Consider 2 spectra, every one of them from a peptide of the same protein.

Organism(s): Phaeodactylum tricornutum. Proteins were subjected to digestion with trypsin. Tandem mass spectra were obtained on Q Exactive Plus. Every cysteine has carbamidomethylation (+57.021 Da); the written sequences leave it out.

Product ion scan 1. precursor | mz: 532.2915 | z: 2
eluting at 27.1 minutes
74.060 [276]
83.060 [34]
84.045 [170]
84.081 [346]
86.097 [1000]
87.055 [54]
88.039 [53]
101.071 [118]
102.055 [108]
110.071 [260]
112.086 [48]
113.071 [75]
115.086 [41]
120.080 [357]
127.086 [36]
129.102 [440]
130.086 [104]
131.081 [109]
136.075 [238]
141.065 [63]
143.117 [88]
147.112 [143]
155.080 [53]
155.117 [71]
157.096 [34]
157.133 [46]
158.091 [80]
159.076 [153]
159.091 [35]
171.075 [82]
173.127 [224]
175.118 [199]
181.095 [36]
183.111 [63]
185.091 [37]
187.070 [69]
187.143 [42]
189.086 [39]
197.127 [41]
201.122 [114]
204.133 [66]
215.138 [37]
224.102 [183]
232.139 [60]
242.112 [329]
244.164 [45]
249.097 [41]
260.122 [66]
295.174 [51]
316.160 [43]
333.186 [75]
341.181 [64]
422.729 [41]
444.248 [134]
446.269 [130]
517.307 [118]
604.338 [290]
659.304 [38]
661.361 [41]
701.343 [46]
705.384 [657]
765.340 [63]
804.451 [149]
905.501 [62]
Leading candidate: ASTVTSALTGR, probability 99%
Labelled peaks: 86.097 [Imm-L/I] | 705.384 [y_7] | 242.112 [b_3-H2O] | 604.338 [y_6] | 74.060 [Imm-T] | 173.127 [internal TV-CO] | 175.118 [y_1] | 159.076 [b_2] | 804.451 [y_8] | 444.248 [y_9-H2O++] | 446.269 [y_4] | 517.307 [y_5] | 201.122 [internal TV] | 131.081 [a_2] | 171.075 [internal ST-H2O] | 158.091 [y_1-NH3] | 333.186 [y_3] | 260.122 [b_3] | 341.181 [b_4-H2O] | 183.111 [internal TV-H2O] | 141.065 [b_2-H2O] | 905.501 [y_9] | 232.139 [y_2] | 112.086 [Imm-R-NH3] | 316.160 [y_3-NH3] | 187.143 [internal LT-CO] | 197.127 [internal LT-H2O] | 189.086 [internal ST] | 215.138 [internal LT]

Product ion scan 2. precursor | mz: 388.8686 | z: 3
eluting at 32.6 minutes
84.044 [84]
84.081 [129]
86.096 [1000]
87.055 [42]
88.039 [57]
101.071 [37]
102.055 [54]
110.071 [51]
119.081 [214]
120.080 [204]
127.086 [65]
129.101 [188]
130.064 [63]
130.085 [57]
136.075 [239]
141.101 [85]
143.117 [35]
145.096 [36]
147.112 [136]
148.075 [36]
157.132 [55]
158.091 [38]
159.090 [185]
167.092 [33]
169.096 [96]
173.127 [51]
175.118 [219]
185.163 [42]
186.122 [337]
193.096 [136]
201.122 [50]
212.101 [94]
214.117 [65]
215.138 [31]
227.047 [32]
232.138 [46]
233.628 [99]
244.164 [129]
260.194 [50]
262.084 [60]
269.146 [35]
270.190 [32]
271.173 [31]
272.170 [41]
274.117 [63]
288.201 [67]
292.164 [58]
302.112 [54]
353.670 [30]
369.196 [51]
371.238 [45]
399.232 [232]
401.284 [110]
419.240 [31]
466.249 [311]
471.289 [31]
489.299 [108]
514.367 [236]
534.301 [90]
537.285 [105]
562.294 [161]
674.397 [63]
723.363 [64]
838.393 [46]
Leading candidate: NVIDWAPHGR, probability 99%
Labelled peaks: 86.096 [Imm-L/I] | 186.122 [a_2] | 466.249 [y_4] | 175.118 [y_1] | 159.090 [Imm-W] | 537.285 [y_5] | 233.628 [y_4++] | 169.096 [internal AP] | 141.101 [internal AP-CO] | 214.117 [b_2] | 723.363 [y_6] | 274.117 [internal DW-CO] | 88.039 [Imm-D] | 302.112 [internal DW] | 110.071 [Imm-H] | 369.196 [y_3] | 232.138 [y_2] | 838.393 [y_7] | 87.055 [a_1] | 158.091 [y_1-NH3] | 269.146 [y_5++] | 353.670 [y_6-NH3++]

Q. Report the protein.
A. Translation initiation factor beta propellor-like domain-containing protein (PHATRDRAFT_48306, B7G6P3).

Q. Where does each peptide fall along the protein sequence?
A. NVIDWAPHGR (374-383), ASTVTSALTGR (579-589).

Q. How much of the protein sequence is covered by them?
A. Sequence coverage is 3% (21 of 704 residues).